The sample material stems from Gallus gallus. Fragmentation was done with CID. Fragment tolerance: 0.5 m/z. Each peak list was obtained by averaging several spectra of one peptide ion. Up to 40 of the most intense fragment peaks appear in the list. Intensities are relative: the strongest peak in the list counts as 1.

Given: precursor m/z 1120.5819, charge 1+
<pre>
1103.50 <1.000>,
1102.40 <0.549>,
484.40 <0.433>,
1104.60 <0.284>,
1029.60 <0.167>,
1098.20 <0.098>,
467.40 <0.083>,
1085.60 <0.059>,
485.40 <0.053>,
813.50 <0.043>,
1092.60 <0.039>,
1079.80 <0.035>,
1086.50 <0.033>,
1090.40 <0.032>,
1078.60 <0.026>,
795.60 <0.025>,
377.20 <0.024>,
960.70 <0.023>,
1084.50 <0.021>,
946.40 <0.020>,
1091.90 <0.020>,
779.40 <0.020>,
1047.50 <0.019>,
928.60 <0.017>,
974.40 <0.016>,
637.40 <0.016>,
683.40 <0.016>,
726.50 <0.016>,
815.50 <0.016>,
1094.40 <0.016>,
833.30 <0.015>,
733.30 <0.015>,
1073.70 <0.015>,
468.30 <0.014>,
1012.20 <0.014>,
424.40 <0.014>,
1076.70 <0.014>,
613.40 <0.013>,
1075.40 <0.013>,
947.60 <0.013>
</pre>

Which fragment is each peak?
484.40 y4+; 813.50 y7+ +SIE; 467.40 y4-NH3+; 377.20 b3-H2O+; 1102.40 parent-H2O+; 1103.50 parent-NH3+; 468.30 y4-NH3+ isotope; 485.40 y4+ isotope

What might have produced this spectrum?
C(+57.02)FSIEPVLR, 0.99

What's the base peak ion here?
m/z 1103.50 is labelled parent-NH3+, which refers to the whole peptide after loss of ammonia.

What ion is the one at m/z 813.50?
It is y7+ at m/z 813.50: the last 7 residues (SIEPVLR), charge 1+.